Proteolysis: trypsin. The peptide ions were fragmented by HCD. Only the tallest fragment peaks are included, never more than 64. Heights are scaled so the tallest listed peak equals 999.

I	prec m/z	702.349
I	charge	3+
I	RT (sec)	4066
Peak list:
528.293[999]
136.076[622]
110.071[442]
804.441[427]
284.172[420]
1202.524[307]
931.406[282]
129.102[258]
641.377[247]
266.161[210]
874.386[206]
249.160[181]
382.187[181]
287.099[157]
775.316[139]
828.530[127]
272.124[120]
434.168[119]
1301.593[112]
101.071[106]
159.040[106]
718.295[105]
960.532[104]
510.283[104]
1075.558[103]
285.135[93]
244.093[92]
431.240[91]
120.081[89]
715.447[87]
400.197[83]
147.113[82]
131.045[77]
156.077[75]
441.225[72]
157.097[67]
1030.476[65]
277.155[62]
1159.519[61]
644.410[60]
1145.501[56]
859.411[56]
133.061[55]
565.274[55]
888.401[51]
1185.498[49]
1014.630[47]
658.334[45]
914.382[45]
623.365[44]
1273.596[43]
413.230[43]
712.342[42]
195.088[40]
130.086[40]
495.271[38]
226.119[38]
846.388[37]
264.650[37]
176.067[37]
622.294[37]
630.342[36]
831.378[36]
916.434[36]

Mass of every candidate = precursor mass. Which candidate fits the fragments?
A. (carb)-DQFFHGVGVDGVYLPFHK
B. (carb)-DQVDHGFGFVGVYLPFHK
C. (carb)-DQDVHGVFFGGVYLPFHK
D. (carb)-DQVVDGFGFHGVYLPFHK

Option A: (carb)-DQFFHGVGVDGVYLPFHK.

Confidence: 90%
Marked peaks:
101.071 → immonium Q
110.071 → immonium H
120.081 → immonium F
129.102 → y1-H2O
130.086 → y1-NH3
131.045 → a1
136.076 → immonium Y
147.113 → y1
157.097 → internal GV
159.040 → b1
195.088 → internal HG
249.160 → internal YL-CO
264.650 → y4++
266.161 → y2-H2O
272.124 → internal GVD
277.155 → internal YL
284.172 → y2
285.135 → internal FH
287.099 → b2
382.187 → internal PFH
413.230 → y3-H2O
431.240 → y3
434.168 → b3
441.225 → internal FHGV
495.271 → internal LPFH
510.283 → y4-H2O
528.293 → y4
641.377 → y5
718.295 → b5
775.316 → b6
804.441 → y6
846.388 → a7
874.386 → b7
914.382 → b8-NH3
931.406 → b8
960.532 → y8
1030.476 → b9
1075.558 → y9
1145.501 → b10
1185.498 → b11-NH3
1202.524 → b11
1273.596 → a12
1301.593 → b12